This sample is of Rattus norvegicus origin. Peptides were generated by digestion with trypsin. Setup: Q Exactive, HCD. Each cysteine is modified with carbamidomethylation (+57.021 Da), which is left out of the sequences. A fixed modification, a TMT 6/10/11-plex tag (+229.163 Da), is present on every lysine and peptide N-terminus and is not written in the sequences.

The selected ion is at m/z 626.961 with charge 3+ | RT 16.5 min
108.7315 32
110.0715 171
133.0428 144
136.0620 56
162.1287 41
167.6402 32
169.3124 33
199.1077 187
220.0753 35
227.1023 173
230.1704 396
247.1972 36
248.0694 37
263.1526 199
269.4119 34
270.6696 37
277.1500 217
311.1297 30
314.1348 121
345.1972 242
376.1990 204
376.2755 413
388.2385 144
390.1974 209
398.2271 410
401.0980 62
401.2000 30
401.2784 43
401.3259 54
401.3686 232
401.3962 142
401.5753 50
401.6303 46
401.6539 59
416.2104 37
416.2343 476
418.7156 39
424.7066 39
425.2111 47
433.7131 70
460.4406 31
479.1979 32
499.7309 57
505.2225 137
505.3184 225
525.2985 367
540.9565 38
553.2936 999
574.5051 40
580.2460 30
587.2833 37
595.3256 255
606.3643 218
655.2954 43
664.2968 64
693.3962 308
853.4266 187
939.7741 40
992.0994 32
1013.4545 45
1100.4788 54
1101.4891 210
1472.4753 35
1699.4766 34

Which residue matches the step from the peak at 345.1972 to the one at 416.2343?
The residue matching the gap of 71.0371 is alanine (A), residue mass 71.0371.

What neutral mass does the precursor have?
The m/z less the proton mass (1.00728), all multiplied by 3, is 1877.861 Da.

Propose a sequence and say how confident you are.
DAHPESCCSTEK, 99%

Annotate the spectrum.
[(553.2936, "b3"), (416.2343, "b2"), (376.2755, "y1"), (398.2271, "b2-H2O"), (230.1704, "tag ion"), (525.2985, "a3"), (693.3962, "y4"), (345.1972, "b1"), (505.3184, "y2"), (606.3643, "y3"), (277.1500, "b3^2+"), (390.1974, "b5^2+"), (199.1077, "int(PE-CO)"), (853.4266, "y5"), (227.1023, "int(PE)"), (110.0715, "imm(H)"), (388.2385, "a2"), (133.0428, "imm(C(cam))"), (314.1348, "int(PES)"), (433.7131, "b6^2+"), (1013.4545, "y6"), (424.7066, "b6-H2O^2+"), (248.0694, "int(SC)"), (220.0753, "int(SC-CO)")]

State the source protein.
Gametogenetin-binding protein 2 (Ggnbp2, Q6GVH5), residues 578 to 589; the same sequence is also encoded elsewhere (other genes: 1).

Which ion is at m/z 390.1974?
That peak, m/z 390.1974, is b5^2+: the first 5 residues (DAHPE), charge 2+.

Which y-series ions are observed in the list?
y1, y2, y3, y4, y5 and y6.